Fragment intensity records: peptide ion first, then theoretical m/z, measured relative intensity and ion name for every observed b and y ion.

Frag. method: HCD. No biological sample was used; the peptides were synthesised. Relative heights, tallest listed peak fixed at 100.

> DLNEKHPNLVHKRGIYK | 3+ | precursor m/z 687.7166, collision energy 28
147.1128; 23 (y1)
229.1183; 15 (b2)
343.1612; 15 (b3)
451.2720; 15 (y7²⁺)
472.2038; 15 (b4)
474.7303; 15 (b8²⁺)
531.2723; 15 (b9²⁺)
662.8961; 100 (y11²⁺)
731.4255; 92 (y12²⁺)
764.4777; 8 (y6)
795.4730; 31 (y13²⁺)
859.9943; 23 (y14²⁺)
876.4868; 8 (b15²⁺)
901.5366; 23 (y7)
917.0157; 46 (y15²⁺)
958.0185; 15 (b16²⁺)

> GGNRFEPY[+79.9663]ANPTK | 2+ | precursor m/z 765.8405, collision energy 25
147.1128; 18 (y1)
248.1605; 4 (y2)
345.2133; 100 (y3)
385.1942; 11 (b4)
459.2562; 12 (y4)
501.1975; 2 (b8²⁺)
530.2933; 7 (y5)
532.2626; 26 (b5)
536.7160; 3 (b9²⁺)
593.7375; 17 (b10²⁺)
642.2639; 8 (b11²⁺)
651.7975; 4 (y10²⁺)
661.3052; 90 (b6)
692.7877; 11 (b12²⁺)
708.8190; 11 (y11²⁺)
737.3298; 3 (y12²⁺)
758.3580; 4 (b7)
773.3229; 2 (y6)
870.3757; 59 (y7)
999.4183; 8 (y8)
1001.3877; 8 (b8)
1072.4248; 17 (b9)
1146.4867; 8 (y9)
1186.4678; 94 (b10)
1384.5681; 8 (b12)

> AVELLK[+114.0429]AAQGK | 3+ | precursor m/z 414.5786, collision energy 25
147.1128; 5 (y1)
171.1128; 52 (b2)
204.1343; 30 (y2)
300.1554; 23 (b3)
332.1928; 18 (y3)
358.7061; 39 (y6²⁺)
384.7343; 1 (b6²⁺)
403.2299; 38 (y4)
413.2395; 15 (b4)
415.2481; 55 (y7²⁺)
471.7902; 22 (y8²⁺)
474.2671; 100 (y5)
526.3235; 6 (b5)
536.3115; 28 (y9²⁺)
585.8457; 9 (y10²⁺)
716.4050; 43 (y6)
768.4614; 1 (b6)
829.4890; 26 (y7)
942.5731; 4 (y8)

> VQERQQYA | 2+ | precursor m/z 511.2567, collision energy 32
228.1343; 30 (b2)
253.1183; 33 (y2)
321.1719; 7 (b5²⁺)
381.1768; 2 (y3)
385.2012; 17 (b6²⁺)
466.7329; 2 (b7²⁺)
513.2780; 10 (b4)
641.3365; 26 (b5)
665.3365; 17 (y5)
769.3951; 90 (b6)
794.3792; 100 (y6)
922.4377; 41 (y7)
932.4584; 3 (b7)

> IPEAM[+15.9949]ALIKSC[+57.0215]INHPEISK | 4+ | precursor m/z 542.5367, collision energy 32
147.1128; 59 (y1)
211.1441; 17 (b2)
234.1448; 24 (y2)
287.1658; 32 (y5²⁺)
347.2289; 17 (y3)
476.2715; 17 (y4)
537.2958; 15 (y14³⁺)
549.2740; 15 (y9²⁺)
573.3243; 100 (y5)
592.7900; 37 (y10²⁺)
607.6393; 10 (b16³⁺)
609.9867; 20 (y16³⁺)
629.2963; 49 (b6)
653.0009; 22 (y17³⁺)
656.8375; 49 (y11²⁺)
685.3518; 98 (y18³⁺)
710.3832; 12 (y6)
713.3796; 27 (y12²⁺)
742.3804; 29 (b7)
769.9216; 17 (y13²⁺)
805.4402; 29 (y14²⁺)
824.4261; 15 (y7)
878.9579; 12 (y15²⁺)
914.4764; 32 (y16²⁺)
978.9977; 12 (y17²⁺)
1184.5729; 15 (y10)

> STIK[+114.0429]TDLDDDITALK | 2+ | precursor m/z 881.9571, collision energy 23
147.1128; 15 (y1)
189.0870; 3 (b2)
260.1969; 11 (y2)
331.2340; 9 (y3)
432.2816; 13 (y4)
544.3090; 41 (b4)
645.3566; 21 (b5)
731.3752; 99 (y12²⁺)
760.3835; 8 (b6)
775.4196; 8 (y7)
787.9172; 54 (y13²⁺)
838.4411; 5 (y14²⁺)
873.4677; 100 (b7)
890.4465; 21 (y8)
988.4946; 6 (b8)
1003.5306; 16 (y9)
1118.5576; 44 (y10)
1219.6052; 91 (y11)
1331.6326; 6 (b11)
1461.7432; 16 (y12)
1503.7173; 5 (b13)

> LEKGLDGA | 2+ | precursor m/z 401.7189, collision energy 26
147.0764; 46 (y2)
243.1339; 25 (b2)
262.1034; 9 (y3)
328.6843; 6 (b6²⁺)
357.1951; 5 (b7²⁺)
371.2289; 2 (b3)
375.1874; 2 (y4)
428.2504; 11 (b4)
432.2089; 5 (y5)
541.3344; 16 (b5)
560.3038; 96 (y6)
656.3614; 26 (b6)
689.3464; 100 (y7)
713.3828; 13 (b7)

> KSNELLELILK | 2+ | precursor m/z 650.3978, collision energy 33
147.1128; 69 (y1)
216.1343; 10 (b2)
260.1969; 100 (y2)
330.1772; 5 (b3)
373.2809; 18 (y3)
407.7189; 8 (b7²⁺)
459.2198; 8 (b4)
464.2609; 7 (b8²⁺)
486.3650; 22 (y4)
520.8030; 2 (b9²⁺)
572.3038; 12 (b5)
615.4076; 17 (y5)
685.3879; 18 (b6)
728.4916; 24 (y6)
814.4305; 51 (b7)
841.5757; 24 (y7)
927.5146; 95 (b8)
970.6183; 12 (y8)
1040.5986; 89 (b9)
1084.6613; 25 (y9)
1153.6827; 31 (b10)
1171.6932; 50 (y10)

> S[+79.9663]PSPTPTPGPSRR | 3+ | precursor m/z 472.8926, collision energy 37
175.1190; 30 (y1)
258.1561; 4 (y4²⁺)
265.0584; 23 (b2)
335.1932; 70 (y6²⁺)
352.0904; 3 (b3)
385.7170; 14 (y7²⁺)
434.2434; 100 (y8²⁺)
484.7672; 44 (y9²⁺)
515.3049; 6 (y4)
533.2936; 68 (y10²⁺)
572.3263; 6 (y5)
576.8096; 26 (y11²⁺)
625.3360; 5 (y12²⁺)
669.3791; 30 (y6)
867.4796; 14 (y8)
968.5272; 3 (y9)

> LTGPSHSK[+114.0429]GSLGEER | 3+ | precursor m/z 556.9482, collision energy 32
175.1190; 7 (y1)
215.1390; 14 (b2)
304.1616; 7 (y2)
433.2041; 1 (y3)
490.2256; 17 (y4)
603.3097; 6 (y5)
607.2996; 16 (y10²⁺)
650.8157; 6 (y11²⁺)
690.3417; 10 (y6)
699.3420; 26 (y12²⁺)
727.8528; 100 (y13²⁺)
747.3632; 20 (y7)
778.3766; 65 (y14²⁺)
989.5010; 7 (y8)
1076.5331; 17 (y9)
1213.5920; 3 (y10)
1300.6240; 3 (y11)

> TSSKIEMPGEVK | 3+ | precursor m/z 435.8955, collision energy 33
147.1128; 20 (y1)
189.0870; 14 (b2)
246.1812; 32 (y2)
265.1526; 34 (y5²⁺)
323.6740; 2 (b6²⁺)
375.2238; 3 (y3)
404.2140; 4 (b4)
432.2453; 24 (y4)
515.7837; 6 (y9²⁺)
517.2980; 7 (b5)
529.2980; 100 (y5)
559.2997; 5 (y10²⁺)
602.8157; 6 (y11²⁺)
646.3406; 25 (b6)
660.3385; 15 (y6)
777.3811; 3 (b7)
789.3811; 19 (y7)
902.4652; 18 (y8)